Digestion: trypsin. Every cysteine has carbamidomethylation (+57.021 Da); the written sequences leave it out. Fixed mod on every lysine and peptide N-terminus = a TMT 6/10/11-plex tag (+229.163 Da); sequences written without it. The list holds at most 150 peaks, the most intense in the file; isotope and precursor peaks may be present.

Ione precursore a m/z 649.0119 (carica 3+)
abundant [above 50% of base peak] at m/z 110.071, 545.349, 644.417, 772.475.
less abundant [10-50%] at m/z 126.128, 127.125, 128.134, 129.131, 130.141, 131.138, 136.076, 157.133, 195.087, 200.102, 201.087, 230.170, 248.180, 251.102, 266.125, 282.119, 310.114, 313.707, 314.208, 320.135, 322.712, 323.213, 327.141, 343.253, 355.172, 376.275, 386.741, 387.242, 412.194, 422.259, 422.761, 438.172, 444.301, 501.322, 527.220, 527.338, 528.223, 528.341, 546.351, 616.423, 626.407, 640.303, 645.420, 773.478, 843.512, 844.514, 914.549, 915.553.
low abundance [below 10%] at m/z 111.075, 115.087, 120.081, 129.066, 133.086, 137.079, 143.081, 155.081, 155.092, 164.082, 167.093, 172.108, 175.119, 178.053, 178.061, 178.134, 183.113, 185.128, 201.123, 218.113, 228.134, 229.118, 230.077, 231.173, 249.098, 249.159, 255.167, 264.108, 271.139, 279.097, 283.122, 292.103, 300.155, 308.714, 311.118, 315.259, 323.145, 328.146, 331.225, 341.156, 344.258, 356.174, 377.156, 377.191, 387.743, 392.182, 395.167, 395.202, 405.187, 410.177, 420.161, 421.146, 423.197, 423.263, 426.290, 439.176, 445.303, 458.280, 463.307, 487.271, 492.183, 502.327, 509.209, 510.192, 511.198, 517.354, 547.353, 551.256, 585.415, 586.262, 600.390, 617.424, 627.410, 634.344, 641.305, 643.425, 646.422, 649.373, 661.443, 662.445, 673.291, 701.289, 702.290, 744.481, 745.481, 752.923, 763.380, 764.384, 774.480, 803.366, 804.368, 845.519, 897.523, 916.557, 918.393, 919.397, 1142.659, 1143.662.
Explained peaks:
545.349 b3
644.417 b4
772.475 b5
110.071 immonium H
645.420 b4 isotope
527.220 y5
527.338 b3-H2O
136.076 immonium Y
546.351 b3 isotope
128.134 tag reporter
773.478 b5 isotope
310.114 internal-N(deam)GH
843.512 b6
230.170 cleaved tag
129.131 tag reporter
438.172 internal-N(deam)GHQ
131.138 tag reporter
844.514 b6 isotope
130.141 tag reporter
200.102 y2-H2O
914.549 b7
355.172 y3
444.301 b2
915.553 b7 isotope
343.253 b1
266.125 internal-HQ
626.407 b4-H2O
126.128 tag reporter
528.223 y5 isotope
195.087 internal-GH
528.341 b3-H2O isotope
412.194 y4
640.303 y6
157.133 internal-AI-CO
127.125 tag reporter
616.423 a4
201.087 y2-NH3
251.102 internal-DY-CO
510.192 y5-NH3
218.113 y2
300.155 internal-AID
641.305 y6 isotope
315.259 a1
627.410 b4-H2O isotope
229.118 internal-ID
228.134 internal-VQ
423.197 internal-IN(deam)GH
803.366 y7
774.480 b5 2nd isotope
646.422 b4 2nd isotope
845.519 b6 2nd isotope
439.176 internal-N(deam)GHQ isotope
323.145 internal-GHQ
804.368 y7 isotope
918.393 y8
311.118 internal-N(deam)GH isotope
356.174 y3 isotope
617.424 a4 isotope
185.128 internal-AI
744.481 a5
137.079 immonium Y isotope
395.167 y4-NH3
547.353 b3 2nd isotope
445.303 b2 isotope
426.290 b2-H2O
916.557 b7 2nd isotope
517.354 a3
167.093 internal-GH-CO
919.397 y8 isotope
143.081 internal-AA
271.139 internal-QAA
511.198 y5-NH3 isotope
231.173 cleaved tag isotope
201.123 internal-TV
392.182 internal-IDY
111.075 immonium H isotope
1142.659 b9
897.523 b7-NH3
115.087 internal-AA-CO
183.113 internal-TV-H2O
745.481 a5 isotope
279.097 internal-DY
344.258 b1 isotope
Proposed peptide: ITTVQAAIDYIN(deam)GHQA
Conf.: 99%
PTMs: deamidation on N12
Calculated mass: 1944.0155 Da
Matched intensity: 74%
Backbone bonds with an ion: 14 of 15